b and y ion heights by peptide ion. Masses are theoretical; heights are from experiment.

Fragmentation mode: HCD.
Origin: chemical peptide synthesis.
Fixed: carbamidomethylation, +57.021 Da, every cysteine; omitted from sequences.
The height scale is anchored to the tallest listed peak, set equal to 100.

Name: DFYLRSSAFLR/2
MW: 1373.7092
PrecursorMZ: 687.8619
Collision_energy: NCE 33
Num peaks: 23
175.119 31 y1
263.103 11 b2
288.203 2 y2
418.741 2 y7(2+)
426.166 8 b3
435.271 2 y3
470.730 1 b8(2+)
475.283 2 y8(2+)
506.309 2 y4
539.250 1 b4
544.264 1 b9(2+)
556.814 4 y9(2+)
593.341 4 y5
630.348 100 y10(2+)
680.373 18 y6
695.351 3 b5
782.383 1 b6
836.474 1 y7
869.415 1 b7
940.452 6 b8
949.558 1 y8
1087.521 9 b9
1200.605 7 b10

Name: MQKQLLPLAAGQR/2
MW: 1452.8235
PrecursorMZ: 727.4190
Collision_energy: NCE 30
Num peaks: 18
175.119 5 y1
260.106 26 b2
303.178 1 y2
360.199 3 y3
388.201 6 b3
431.236 4 y4
502.273 5 y5
516.260 18 b4
597.870 28 y11(2+)
615.357 2 y6
629.344 11 b5
661.899 3 y12(2+)
712.410 100 y7
742.428 12 b6
825.494 38 y8
938.578 42 y9
1066.637 40 y10
1194.732 17 y11

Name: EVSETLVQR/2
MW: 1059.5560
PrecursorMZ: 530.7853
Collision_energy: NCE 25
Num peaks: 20
175.119 11 y1
229.118 27 b2
258.169 1 y4(2+)
303.178 30 y2
308.692 2 y5(2+)
316.150 3 b3
373.214 2 y6(2+)
402.246 43 y3
416.730 14 y7(2+)
445.193 2 b4
466.264 2 y8(2+)
515.330 34 y4
546.241 2 b5
616.378 59 y5
659.325 2 b6
745.420 17 y6
758.393 1 b7
832.452 100 y7
886.452 1 b8
931.521 1 y8

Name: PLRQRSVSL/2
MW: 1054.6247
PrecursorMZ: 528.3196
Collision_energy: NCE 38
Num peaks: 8
132.102 57 y1
211.144 22 b2
219.134 100 y2
326.206 56 b5(2+)
369.722 58 b6(2+)
419.256 36 b7(2+)
462.772 68 b8(2+)
689.394 66 y6

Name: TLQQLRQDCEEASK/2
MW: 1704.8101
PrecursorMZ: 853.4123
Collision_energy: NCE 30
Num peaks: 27
147.113 43 y1
215.139 24 b2
234.145 100 y2
305.182 65 y3
343.198 15 b3
434.225 33 y4
471.256 14 b4
563.267 10 y5
636.804 16 b10(2+)
682.317 11 y11(2+)
701.325 21 b11(2+)
723.298 33 y6
736.844 11 b12(2+)
740.441 21 b6
746.346 33 y12(2+)
802.888 10 y13(2+)
838.325 5 y7
868.500 7 b7
983.527 63 b8
1122.484 19 y9
1235.568 14 y10
1272.600 44 b10
1363.627 15 y11
1401.643 67 b11
1472.680 61 b12
1491.686 15 y12
1559.712 29 b13

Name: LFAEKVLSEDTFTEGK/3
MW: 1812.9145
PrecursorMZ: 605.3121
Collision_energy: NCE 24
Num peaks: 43
147.113 1 y1
204.134 3 y2
261.160 22 b2
291.150 1 y5(2+)
332.197 2 b3
333.177 1 y3
341.674 1 y6(2+)
344.705 1 b6(2+)
399.187 1 y7(2+)
401.247 1 b7(2+)
434.225 4 y4
444.763 1 b8(2+)
461.239 1 b4
463.709 1 y8(2+)
507.225 2 y9(2+)
509.284 1 b9(2+)
563.767 1 y10(2+)
566.798 2 b10(2+)
581.293 6 y5
589.334 1 b5
613.301 1 y11(2+)
617.322 2 b11(2+)
677.348 6 y12(2+)
682.341 5 y6
688.403 3 b6
690.856 1 b12(2+)
741.380 1 b13(2+)
741.870 8 y13(2+)
777.388 100 y14(2+)
797.368 7 y7
801.487 2 b7
805.901 1 b14(2+)
834.412 1 b15(2+)
850.923 28 y15(2+)
888.519 1 b8
926.410 3 y8
1013.442 7 y9
1017.562 1 b9
1126.526 5 y10
1132.589 1 b10
1225.595 2 y11
1233.636 1 b11
1353.690 1 y12